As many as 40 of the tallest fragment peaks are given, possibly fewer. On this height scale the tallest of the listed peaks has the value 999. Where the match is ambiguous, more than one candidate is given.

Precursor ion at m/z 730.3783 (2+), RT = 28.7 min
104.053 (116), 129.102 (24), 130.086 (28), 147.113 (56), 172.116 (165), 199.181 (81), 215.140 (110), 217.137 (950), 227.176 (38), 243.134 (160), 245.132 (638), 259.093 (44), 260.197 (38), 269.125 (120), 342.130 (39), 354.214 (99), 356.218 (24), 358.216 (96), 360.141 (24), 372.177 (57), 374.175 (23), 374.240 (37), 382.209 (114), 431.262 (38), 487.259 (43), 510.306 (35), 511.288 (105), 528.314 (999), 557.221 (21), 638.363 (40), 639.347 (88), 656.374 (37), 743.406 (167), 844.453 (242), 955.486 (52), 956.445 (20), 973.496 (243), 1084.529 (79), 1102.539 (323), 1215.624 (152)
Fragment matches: M immonium = 104.053, y1-H2O = 129.102, y1-NH3 = 130.086, y1 = 147.113, int LI-CO = 199.181, int IE-CO = 215.140, a2 = 217.137, int LI = 227.176, int IE = 243.134, b2 = 245.132, int EE = 259.093, y2 = 260.197, int PGN = 269.125, int EET-H2O = 342.130, int LIE = 356.218, b3 = 358.216, int EET = 360.141, int IEE = 372.177, y3 = 374.240, int PGNI = 382.209, y4 = 431.262, b4 = 487.259, y5-NH3 = 511.288, y5 = 528.314, y6-NH3 = 639.347, y6 = 656.374, y7 = 743.406, y8 = 844.453, y9-H2O = 955.486, y9 = 973.496, y10-H2O = 1084.529, y10 = 1102.539, y11 = 1215.624
Best hit: MLIEETSQPGNIK, 99%
Modified residues: none
Share of listed intensity explained: 93%
Bond coverage: 11 of 12
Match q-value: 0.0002
Measured neutral mass: 1458.742 Da
Cleavage: one end was not made by the enzyme

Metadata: Enzymatic digestion was performed using trypsin. Fragmented by HCD.